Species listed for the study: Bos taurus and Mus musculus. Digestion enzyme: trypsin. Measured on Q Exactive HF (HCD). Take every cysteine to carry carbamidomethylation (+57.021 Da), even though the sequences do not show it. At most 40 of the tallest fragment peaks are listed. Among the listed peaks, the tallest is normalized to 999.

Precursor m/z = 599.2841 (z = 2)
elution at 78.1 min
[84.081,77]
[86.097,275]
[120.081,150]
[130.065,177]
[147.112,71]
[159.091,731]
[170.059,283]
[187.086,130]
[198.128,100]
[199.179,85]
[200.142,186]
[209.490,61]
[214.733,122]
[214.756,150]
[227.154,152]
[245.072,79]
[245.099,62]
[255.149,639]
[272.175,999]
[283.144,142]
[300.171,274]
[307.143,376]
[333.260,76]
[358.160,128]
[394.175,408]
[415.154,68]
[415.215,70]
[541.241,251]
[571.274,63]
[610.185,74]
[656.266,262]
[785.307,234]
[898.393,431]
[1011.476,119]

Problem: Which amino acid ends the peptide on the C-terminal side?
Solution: Residue: lysine (K).

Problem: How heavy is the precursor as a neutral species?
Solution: Computed: 1196.554 Da. Method: (m/z − 1.00728) × 2.

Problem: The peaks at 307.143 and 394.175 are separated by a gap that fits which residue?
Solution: The peaks are 87.032 apart, matching serine (S) with residue mass 87.032.

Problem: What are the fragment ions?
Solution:
147.112 → y1
307.143 → y2
394.175 → y3
541.241 → y4
656.266 → y5
785.307 → y6
898.393 → y7
1011.476 → y8
300.171 → b2
272.175 → a2
358.160 → internal-LED
84.081 → immonium K-NH3
86.097 → immonium L/I
120.081 → immonium F
159.091 → immonium W

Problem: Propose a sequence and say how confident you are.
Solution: WLLEDFSCK
Est. probability: 99%